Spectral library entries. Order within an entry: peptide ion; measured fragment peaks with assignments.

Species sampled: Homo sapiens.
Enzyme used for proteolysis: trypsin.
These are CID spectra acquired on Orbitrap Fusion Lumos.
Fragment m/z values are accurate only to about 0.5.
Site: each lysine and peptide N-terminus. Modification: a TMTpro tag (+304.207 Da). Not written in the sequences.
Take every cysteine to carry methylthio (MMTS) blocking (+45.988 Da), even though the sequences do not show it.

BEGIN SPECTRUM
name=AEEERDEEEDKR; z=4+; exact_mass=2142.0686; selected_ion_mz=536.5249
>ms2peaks
255.1 : 2
304.3 : 91 "y2++"
305.3 : 7
361.8 : 3
388.2 : 3
406.2 : 8
419.2 : 3
426.3 : 8
435.5 : 4
440.3 : 26
441.3 : 7
447.2 : 5
451.3 : 6
452.2 : 5
453.3 : 4
460.6 : 5
469.4 : 2
484.0 : 4
490.9 : 5
492.1 : 3
498.0 : 3
498.6 : 4
504.0 : 45 "y9+++"
505.1 : 9
506.1 : 3
514.8 : 4
518.1 : 6
519.4 : 9
520.6 : 6
527.6 : 22
528.4 : 4
547.1 : 7
555.5 : 3 "y6++"
582.4 : 5
632.4 : 28
633.3 : 3
634.3 : 13 "b3"
635.4 : 4 "b3 13C"
646.6 : 3
647.4 : 5
657.1 : 4
662.1 : 20
663.4 : 14
664.0 : 3
666.3 : 3
667.5 : 5
672.4 : 4
711.2 : 5
723.3 : 3
768.9 : 100 "b10++"
769.9 : 10
811.3 : 4
842.5 : 3
843.6 : 4
903.3 : 3
910.5 : 5
911.5 : 19
912.5 : 18
913.5 : 7
914.5 : 5
915.5 : 8
916.5 : 23
917.5 : 22
918.5 : 10
END SPECTRUM
Estimated confidence: 0.99

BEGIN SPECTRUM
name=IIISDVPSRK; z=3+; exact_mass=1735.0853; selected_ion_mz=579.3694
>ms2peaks
387.7 : 2
388.3 : 2
396.4 : 2 "y4++"
418.3 : 3 "b1"
437.0 : 1
445.9 : 100 "y5++"
446.9 : 2
451.3 : 3 "y1"
490.3 : 1
514.9 : 2
522.7 : 1
527.9 : 2
531.3 : 2
547.0 : 3 "y7++"
561.4 : 3
562.3 : 7
564.4 : 2
565.4 : 2 "b8++"
570.5 : 6
573.5 : 2
584.8 : 2
622.3 : 1
631.5 : 2
644.4 : 1
652.5 : 2
660.0 : 2 "y9++"
704.4 : 1
719.2 : 1
734.5 : 1
735.5 : 1
752.5 : 1
754.1 : 2
762.9 : 2
774.5 : 1
788.3 : 11
789.1 : 10
790.2 : 5
791.2 : 15
792.0 : 3
845.5 : 2
846.5 : 33 "b5"
847.5 : 9 "b5 13C"
945.6 : 1
END SPECTRUM
Estimated confidence: 0.99